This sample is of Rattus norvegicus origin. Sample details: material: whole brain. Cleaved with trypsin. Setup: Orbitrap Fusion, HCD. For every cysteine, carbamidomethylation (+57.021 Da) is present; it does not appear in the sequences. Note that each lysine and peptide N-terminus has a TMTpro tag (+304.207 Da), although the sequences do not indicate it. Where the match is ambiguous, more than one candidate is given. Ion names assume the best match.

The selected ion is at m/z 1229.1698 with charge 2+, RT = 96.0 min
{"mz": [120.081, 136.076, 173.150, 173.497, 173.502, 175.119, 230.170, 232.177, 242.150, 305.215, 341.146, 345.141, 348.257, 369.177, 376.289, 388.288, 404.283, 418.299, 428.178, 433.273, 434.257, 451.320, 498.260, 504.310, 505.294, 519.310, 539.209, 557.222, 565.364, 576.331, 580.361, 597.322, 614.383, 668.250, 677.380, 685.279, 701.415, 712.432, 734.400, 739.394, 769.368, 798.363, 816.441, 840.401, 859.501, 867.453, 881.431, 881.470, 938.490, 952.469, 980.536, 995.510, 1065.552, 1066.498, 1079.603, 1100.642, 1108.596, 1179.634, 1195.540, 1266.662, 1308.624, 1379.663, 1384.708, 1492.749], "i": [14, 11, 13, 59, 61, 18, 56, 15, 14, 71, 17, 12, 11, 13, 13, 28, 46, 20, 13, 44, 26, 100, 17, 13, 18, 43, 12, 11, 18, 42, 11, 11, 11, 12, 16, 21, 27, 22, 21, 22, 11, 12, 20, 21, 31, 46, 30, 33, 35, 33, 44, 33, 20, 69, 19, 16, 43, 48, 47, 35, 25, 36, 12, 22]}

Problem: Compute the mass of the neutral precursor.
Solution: Using (m/z − 1.00728) × 2, the mass is 2456.325 Da.

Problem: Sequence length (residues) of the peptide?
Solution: The peptide has 17 residues.

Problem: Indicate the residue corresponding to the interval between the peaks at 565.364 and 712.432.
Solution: Measured gap 147.068 versus residue mass 147.068: a match to phenylalanine (F).

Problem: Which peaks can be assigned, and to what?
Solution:
| m/z | ion |
|---|---|
| 451.320 | y1 |
| 565.364 | y2 |
| 712.432 | y3 |
| 859.501 | y4 |
| 1100.642 | y7 |
| 404.283 | b1 |
| 519.310 | b2 |
| 576.331 | b3 |
| 677.380 | b4 |
| 734.400 | b5 |
| 881.470 | b6 |
| 980.536 | b7 |
| 1079.603 | b8 |
| 376.289 | a1 |
| 242.150 | internal GAL |
| 120.081 | immonium F |
| 136.076 | immonium Y |
| 305.215 | intact tag |

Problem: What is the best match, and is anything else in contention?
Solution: VDGTGFVVYDGALFFNK (high, 99%)

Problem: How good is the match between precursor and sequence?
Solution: The calculated m/z equals 1229.1691; accordingly, the error equals +0.6 ppm.

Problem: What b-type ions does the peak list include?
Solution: b1, b2, b3, b4, b5, b6, b7 and b8.